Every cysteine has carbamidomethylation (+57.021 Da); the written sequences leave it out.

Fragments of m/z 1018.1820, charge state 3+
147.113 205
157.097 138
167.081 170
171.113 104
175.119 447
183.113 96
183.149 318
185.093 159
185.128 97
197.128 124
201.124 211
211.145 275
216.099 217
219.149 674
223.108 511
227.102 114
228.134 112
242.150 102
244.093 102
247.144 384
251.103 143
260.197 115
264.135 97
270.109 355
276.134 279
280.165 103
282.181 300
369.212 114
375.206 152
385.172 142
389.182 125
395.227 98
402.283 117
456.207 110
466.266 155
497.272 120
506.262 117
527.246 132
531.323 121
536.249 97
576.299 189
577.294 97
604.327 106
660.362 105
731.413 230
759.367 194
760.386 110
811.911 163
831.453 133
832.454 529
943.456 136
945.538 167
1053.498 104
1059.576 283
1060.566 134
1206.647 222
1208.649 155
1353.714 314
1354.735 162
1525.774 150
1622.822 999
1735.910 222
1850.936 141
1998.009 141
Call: VFQPSPLASQFDLPGDFFNLTAEEVKR, probability 0.99
Modified residues: none
Precursor mass error: -3.3 ppm
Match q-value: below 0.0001
Source protein: UBX domain-containing protein (UBXN6, A0ABI8AR73)
Position in protein: 276-302
Neutral mass: 3051.524 Da
Order not shown by the fragments: V1-F2, P4-Q10, G15-D16, V25-K26
Peak annotations:
* 157.10 = int PS-CO
* 167.08 = int PS-H2O
* 175.12 = y1
* 183.15 = int PL-CO
* 185.09 = int PS
* 185.13 = int LA
* 211.15 = int PL
* 216.10 = int SQ
* 219.15 = a2
* 228.13 = int NL
* 247.14 = b2
* 270.11 = int PGD
* 276.13 = int FQ
* 282.18 = int PLA
* 369.21 = int SPLA
* 375.21 = b3
* 395.23 = int PSPL
* 402.28 = y3
* 466.27 = int PSPLA
* 497.27 = int PLASQ
* 531.32 = y4
* 660.36 = y5
* 731.41 = y6
* 811.91 = y14(2+)
* 832.45 = y7
* 945.54 = y8
* 1059.58 = y9
* 1206.65 = y10
* 1353.71 = y11
* 1525.77 = y13
* 1622.82 = y14
* 1735.91 = y15
* 1850.94 = y16
* 1998.01 = y17

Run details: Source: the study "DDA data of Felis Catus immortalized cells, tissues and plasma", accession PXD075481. The sample analysed here came from Felis catus. The sample: material: brain tissue; health: healthy. Cleavage enzyme: trypsin. For these measurements the instrument was Q Exactive HF and fragmentation was done by HCD.